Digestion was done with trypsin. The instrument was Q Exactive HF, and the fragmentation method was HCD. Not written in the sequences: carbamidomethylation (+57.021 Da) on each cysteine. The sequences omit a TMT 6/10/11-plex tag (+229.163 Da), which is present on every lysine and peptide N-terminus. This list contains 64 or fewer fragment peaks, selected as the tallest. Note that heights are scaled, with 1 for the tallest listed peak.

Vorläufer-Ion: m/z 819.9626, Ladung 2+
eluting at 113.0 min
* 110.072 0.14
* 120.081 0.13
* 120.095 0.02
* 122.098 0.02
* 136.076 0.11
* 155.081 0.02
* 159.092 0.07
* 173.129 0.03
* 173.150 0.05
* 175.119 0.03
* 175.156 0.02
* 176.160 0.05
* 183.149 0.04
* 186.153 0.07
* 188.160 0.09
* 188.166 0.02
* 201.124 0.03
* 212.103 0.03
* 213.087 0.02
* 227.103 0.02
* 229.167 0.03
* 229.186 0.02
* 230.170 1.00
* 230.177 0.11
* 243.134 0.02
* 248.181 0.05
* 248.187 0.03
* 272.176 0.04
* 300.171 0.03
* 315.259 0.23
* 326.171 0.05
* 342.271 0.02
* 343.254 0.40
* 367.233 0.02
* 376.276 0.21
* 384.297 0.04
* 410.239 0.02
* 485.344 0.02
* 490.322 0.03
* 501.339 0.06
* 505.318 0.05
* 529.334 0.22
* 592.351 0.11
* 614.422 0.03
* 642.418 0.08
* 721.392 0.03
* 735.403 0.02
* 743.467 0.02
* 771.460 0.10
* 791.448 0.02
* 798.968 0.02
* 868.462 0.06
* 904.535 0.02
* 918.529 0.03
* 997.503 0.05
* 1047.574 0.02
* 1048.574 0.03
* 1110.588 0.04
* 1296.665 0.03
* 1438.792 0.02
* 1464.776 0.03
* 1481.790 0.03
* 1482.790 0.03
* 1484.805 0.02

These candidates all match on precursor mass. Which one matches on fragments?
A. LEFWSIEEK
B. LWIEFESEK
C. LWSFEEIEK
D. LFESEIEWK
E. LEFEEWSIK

Final answer: B, LWIEFESEK. The b and y ion matches total 4 for A, 14 for B, 6 for C, 4 for D and 3 for E.

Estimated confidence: confident, 99%
Matched peaks:
120.081  Imm-F
159.092  Imm-W
230.170  cleaved tag
243.134  internal-IE
272.176  internal-WI-CO
300.171  internal-WI
315.259  a1
343.254  b1
376.276  y1
501.339  a2
505.318  y2
529.334  b2
592.351  y3
614.422  a3
642.418  b3
721.392  y4
743.467  a4
771.460  b4
868.462  y5
918.529  b5
997.503  y6
1047.574  b6
1048.574  b6 iso1
1110.588  y7
1296.665  y8